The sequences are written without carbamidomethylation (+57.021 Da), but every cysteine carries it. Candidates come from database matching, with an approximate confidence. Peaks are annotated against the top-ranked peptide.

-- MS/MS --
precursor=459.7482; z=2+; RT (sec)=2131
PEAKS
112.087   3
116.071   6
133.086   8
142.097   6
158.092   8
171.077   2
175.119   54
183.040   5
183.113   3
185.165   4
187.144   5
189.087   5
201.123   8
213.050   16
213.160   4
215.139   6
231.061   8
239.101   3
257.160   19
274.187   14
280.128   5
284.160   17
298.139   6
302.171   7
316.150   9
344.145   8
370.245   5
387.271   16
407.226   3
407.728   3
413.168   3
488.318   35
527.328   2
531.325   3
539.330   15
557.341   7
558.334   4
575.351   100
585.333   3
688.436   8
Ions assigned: y5 575.351, y1 175.119, y4 488.318, y2-NH3 257.160, int. LST-H2O 284.160, b2-H2O 213.050, y3 387.271, y2 274.187, a3 316.150, b2 231.061, y6 688.436, y1-NH3 158.092, int. LS 201.123, b3 344.145, int. LST 302.171, y5-H2O 557.341, int. TL 215.139, int. TL-CO 187.144, y3-NH3 370.245, int. ST 189.087, int. LV-CO 185.165, int. LV 213.160, b4-H2O 413.168, imm(R-NH3) 112.087, int. LS-H2O 183.113, int. ST-H2O 171.077
Call: (fo)-SDLSTLVR
Probability correct: 0.90
Modifications: formylation on the N-terminus; Theoretical neutral mass: 917.4818 Da; Backbone bonds with an ion: 6 of 7; From protein: S-phase kinase-associated protein 2 (SKP2, Q13309); Residues the ladder does not order: S1-D2

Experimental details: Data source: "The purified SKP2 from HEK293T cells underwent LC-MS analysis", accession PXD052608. Taxonomy: Homo sapiens. Affinity purification of Flag-tagged SKP2 from transfected HEK293T cells to identify SKP2-interacting proteins, in a study of the SKP2–p27–FOXN3 axis in bacterial-induced lung inflammation. Flag-SKP2 immunoprecipitates were compared with an IgG control pull-down; Coomassie-stained gel bands were analysed. Flag-SKP2 transfected HEK293T cells, 48 h, anti-Flag immunoprecipitation, SDS-PAGE with Coomassie staining, band excision and digestion; nano-LC-MS/MS on C18 with Q Exactive; Proteome Discoverer results. Recorded for this sample: strain: HEK293T; material: cell lysate immunoprecipitate; treatment: anti-Flag pull-down (Flag-SKP2 bait); time: 48 h post transfection. Cleaved with trypsin. Peptide fragmentation: HCD.